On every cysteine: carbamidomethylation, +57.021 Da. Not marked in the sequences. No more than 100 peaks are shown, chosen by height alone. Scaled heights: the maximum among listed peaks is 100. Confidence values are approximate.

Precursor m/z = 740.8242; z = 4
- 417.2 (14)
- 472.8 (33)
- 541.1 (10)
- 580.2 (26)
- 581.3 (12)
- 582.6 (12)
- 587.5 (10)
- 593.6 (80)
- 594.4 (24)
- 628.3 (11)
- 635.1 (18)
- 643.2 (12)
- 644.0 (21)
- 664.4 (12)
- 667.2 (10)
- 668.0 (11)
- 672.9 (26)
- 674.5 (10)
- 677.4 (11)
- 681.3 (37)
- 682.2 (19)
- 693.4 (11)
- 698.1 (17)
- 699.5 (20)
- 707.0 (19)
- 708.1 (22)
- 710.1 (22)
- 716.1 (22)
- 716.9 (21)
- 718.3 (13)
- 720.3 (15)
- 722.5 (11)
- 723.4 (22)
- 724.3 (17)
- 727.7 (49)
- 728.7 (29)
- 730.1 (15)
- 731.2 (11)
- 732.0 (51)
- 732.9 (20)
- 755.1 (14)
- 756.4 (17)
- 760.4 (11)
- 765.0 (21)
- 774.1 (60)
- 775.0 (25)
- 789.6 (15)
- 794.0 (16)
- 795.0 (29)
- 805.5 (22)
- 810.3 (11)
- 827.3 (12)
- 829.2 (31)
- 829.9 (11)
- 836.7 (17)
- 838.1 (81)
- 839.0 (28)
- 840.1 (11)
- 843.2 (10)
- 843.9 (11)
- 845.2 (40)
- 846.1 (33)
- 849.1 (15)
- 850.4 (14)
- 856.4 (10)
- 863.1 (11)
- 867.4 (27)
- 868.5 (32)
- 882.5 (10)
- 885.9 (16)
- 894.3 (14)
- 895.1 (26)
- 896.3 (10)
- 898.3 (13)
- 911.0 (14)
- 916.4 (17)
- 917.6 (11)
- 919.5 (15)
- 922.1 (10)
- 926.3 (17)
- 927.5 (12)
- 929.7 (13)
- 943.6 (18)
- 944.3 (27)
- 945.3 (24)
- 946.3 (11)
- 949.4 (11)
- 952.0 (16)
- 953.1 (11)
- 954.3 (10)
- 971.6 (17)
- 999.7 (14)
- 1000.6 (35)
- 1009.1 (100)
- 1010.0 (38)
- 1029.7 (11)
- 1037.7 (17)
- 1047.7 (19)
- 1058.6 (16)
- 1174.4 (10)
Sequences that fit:
1) EQWDSQAVNDLQDSYGQEWTYNQR [0.99]
Modifications: none
Monoisotopic mass: 2959.2645 Da
Mass error: +1.1 ppm
Share of listed intensity explained: 25%
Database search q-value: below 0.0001
Precursor neutral mass: 2959.268 Da
Stretches of unproven order: E1-A7, D10-L11, Q12-E18, N22-R24
Fragment ions:
  417.2 y3
  580.2 y4
  581.3 y4 iso1
  681.3 y5
  682.2 y5 iso1
  774.1 y12^2+ or b6
  827.3 b7-H2O
  838.1 y13^2+
  845.2 b7
  867.4 y6
  926.3 b8-H2O
  927.5 b8-H2O iso1
  944.3 b8
  952.0 y15^2+
  1009.1 y16^2+
  1058.6 y17^2+

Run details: The sample was sourced from Magallana gigas. The sample: material: gill mitochondria; extract: phosphoprotein-enriched mitochondrial proteins. Proteins were subjected to digestion with trypsin. Fragment tolerance: 0.5 m/z.